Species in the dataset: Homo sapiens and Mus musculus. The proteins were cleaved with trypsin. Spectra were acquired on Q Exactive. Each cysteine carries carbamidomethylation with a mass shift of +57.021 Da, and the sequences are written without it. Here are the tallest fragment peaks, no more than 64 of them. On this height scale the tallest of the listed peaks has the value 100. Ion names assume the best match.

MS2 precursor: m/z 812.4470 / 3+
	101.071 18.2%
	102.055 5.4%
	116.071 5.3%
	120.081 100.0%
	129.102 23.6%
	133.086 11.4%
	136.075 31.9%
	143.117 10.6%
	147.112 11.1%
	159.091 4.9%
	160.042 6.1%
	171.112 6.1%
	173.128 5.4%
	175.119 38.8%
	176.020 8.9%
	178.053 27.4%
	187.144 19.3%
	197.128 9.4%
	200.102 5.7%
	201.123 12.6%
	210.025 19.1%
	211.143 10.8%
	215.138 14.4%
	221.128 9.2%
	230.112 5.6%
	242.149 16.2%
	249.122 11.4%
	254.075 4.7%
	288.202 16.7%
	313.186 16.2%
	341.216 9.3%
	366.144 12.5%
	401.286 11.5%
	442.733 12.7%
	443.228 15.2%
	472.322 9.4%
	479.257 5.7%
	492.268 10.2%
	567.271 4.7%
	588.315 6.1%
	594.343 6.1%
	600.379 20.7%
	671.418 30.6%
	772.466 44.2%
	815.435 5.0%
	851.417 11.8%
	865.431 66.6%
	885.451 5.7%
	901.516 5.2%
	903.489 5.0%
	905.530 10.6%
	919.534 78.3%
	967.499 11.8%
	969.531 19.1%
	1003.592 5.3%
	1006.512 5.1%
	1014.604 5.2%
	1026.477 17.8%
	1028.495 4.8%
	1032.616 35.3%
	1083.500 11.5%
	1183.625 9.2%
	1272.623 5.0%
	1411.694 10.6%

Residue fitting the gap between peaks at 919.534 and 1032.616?
Here the gap is 113.082, a match for leucine or isoleucine (L/I) with its residue mass of 113.084.

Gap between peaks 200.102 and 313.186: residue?
Gap of 113.084 observed, consistent with residue mass 113.084 for leucine or isoleucine (L/I).

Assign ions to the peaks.
a1	101.071
immonium F	120.081
internal SL-CO	173.128
y1	175.119
b2	200.102
internal SL	201.123
internal FT-CO	221.128
internal QL	242.149
internal FT	249.122
y2	288.202
b3	313.186
y3	401.286
b4-NH3	443.228
y4	472.322
b5	588.315
y5	600.379
y6	671.418
y7	772.466
b7	815.435
b8-NH3	885.451
y8-H2O	901.516
y8	919.534
y9-H2O	1014.604
y9	1032.616
b12-H2O	1272.623

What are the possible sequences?
1. QALFQLNSVDSSLLFTAQALLR (99%)

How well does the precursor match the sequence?
The m/z should be 812.4479 in theory, so the error is -1.2 ppm.

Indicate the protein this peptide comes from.
NAD(P)H pyrophosphatase NUDT13, mitochondrial (Nudt13, Q8JZU0, Mus musculus), residues 140 to 161.